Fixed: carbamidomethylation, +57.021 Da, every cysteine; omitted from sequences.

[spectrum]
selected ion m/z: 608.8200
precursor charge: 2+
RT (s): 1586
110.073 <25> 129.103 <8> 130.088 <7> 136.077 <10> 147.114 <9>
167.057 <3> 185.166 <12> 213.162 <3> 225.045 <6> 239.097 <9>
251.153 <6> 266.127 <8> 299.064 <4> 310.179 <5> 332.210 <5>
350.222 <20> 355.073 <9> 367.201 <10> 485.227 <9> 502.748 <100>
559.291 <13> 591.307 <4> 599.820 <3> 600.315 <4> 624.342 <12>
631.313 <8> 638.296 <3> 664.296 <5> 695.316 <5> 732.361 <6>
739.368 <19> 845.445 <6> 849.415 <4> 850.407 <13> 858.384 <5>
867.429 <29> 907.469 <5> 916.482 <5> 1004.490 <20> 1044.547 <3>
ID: VLHQDSGLGYK (0.90)
Mods: none
Elemental formula: C54H85N15O17
Calculated monoisotopic mass: 1215.6248 Da
Precursor error: +0.5 ppm
Share of listed intensity explained: 80%
Protein's organism: Homo sapiens
Neutral mass: 1215.625 Da
Residues the ladder does not order: S6-L8
Labelled peaks: 110.073 immonium H, 129.103 y_1-H2O, 130.088 y_1-NH3, 136.077 immonium Y, 147.114 y_1, 185.166 a_2, 213.162 b_2, 251.153 LH internal, 266.127 HQ internal, 310.179 y_2, 332.210 b_3-H2O, 350.222 b_3, 367.201 y_3, 502.748 y_9++, 559.291 y_10++, 599.820 parent-H2O++, 600.315 parent-NH3++, 624.342 y_6, 739.368 y_7, 849.415 y_8-H2O, 850.407 y_8-NH3, 867.429 y_8, 907.469 b_9, 1004.490 y_9

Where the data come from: Taxon: Homo sapiens. The technique used to fragment the peptides was HCD.